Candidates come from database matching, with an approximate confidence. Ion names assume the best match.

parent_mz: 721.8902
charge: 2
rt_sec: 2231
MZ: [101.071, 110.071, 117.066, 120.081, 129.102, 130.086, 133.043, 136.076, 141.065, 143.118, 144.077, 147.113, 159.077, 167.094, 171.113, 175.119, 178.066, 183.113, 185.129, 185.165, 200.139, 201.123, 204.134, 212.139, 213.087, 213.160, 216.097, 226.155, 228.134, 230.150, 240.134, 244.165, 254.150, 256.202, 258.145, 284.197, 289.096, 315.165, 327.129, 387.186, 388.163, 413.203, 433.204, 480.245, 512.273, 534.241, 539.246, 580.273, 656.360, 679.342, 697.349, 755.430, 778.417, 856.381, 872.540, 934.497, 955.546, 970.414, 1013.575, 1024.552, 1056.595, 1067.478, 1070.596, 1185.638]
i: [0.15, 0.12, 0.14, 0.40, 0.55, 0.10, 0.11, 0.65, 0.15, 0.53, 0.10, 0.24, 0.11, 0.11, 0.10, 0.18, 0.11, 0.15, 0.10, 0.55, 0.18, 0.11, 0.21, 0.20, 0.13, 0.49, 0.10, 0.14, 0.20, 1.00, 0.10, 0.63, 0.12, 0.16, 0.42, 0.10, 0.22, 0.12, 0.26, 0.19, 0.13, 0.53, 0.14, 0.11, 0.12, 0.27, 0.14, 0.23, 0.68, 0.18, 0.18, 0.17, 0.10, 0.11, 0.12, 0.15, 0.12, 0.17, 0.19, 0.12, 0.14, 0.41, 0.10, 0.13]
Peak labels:
| m/z | ion |
|---|---|
| 117.066 | a1 |
| 129.102 | y1-H2O |
| 130.086 | y1-NH3 |
| 147.113 | y1 |
| 226.155 | y2-H2O |
| 230.150 | a2 |
| 240.134 | b2-H2O |
| 244.165 | y2 |
| 258.145 | b2 |
| 387.186 | b3 |
| 413.203 | PLSD internal |
| 656.360 | y6 |
| 755.430 | y7 |
| 955.546 | y9 |
| 1056.595 | y10 |
| 1185.638 | y11 |
Putative IDs:
* [+57.0215]-SLETSLVPLSDPK [moderate, 70%]

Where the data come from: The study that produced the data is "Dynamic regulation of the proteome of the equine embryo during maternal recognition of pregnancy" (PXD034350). Organism(s): Equus caballus. Sample details: material: embryo (conceptus). The digesting enzyme was trypsin. Measured on Q Exactive HF (HCD).